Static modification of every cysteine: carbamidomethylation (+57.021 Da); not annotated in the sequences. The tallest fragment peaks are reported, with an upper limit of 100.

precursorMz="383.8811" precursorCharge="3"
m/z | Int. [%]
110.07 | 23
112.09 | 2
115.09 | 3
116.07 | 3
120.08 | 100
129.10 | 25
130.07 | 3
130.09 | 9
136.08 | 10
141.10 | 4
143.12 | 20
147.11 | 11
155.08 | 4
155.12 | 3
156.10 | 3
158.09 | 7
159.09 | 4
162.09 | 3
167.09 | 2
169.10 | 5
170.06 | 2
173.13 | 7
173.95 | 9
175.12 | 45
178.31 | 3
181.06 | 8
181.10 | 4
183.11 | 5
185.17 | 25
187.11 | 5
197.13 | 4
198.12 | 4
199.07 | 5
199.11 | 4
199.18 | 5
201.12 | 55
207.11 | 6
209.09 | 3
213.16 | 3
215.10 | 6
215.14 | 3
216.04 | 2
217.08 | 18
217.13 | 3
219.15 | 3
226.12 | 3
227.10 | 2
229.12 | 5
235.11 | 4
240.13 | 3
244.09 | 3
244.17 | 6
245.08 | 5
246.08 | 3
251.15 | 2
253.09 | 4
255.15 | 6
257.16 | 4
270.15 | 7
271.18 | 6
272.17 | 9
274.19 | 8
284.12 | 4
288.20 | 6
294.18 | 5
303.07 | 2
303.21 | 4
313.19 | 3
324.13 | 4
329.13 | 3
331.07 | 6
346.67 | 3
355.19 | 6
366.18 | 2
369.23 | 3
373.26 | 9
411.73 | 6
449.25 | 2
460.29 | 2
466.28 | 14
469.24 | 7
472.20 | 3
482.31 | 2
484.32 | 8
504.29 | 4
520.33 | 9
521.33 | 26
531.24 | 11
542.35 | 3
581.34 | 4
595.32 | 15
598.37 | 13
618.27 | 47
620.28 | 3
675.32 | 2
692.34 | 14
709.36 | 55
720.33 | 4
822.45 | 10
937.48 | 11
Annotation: 175.12: y1 +R | 303.21: y2 +K | 466.28: y3 +Y | 595.32: y4 +E | 709.36: y5 +N | 355.19: y5++ | 822.45: y6 +I | 411.73: y6++ | 937.48: y7 +D | 469.24: y7++ | 213.16: b2 +LV | 158.09: y1-NH3 | 449.25: y3-NH3 | 692.34: y5-NH3 | 346.67: y5-NH3++ | 185.17: a2 | 472.20: int. DINE | 112.09: imm. R-NH3 | 136.08: imm. Y
Ranked matches:
1. LVDINEYKR, probability 99%
Elemental formula: C51H84N14O16
Calculated monoisotopic mass: 1148.6190 Da
Mass error: +2.2 ppm
Intensity explained: 27%
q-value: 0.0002
Measured neutral mass: 1148.621 Da
Order taken from the database: L1-V2

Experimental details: enzyme=trypsin. Mass spectrometer Orbitrap Fusion Lumos, fragmentation HCD.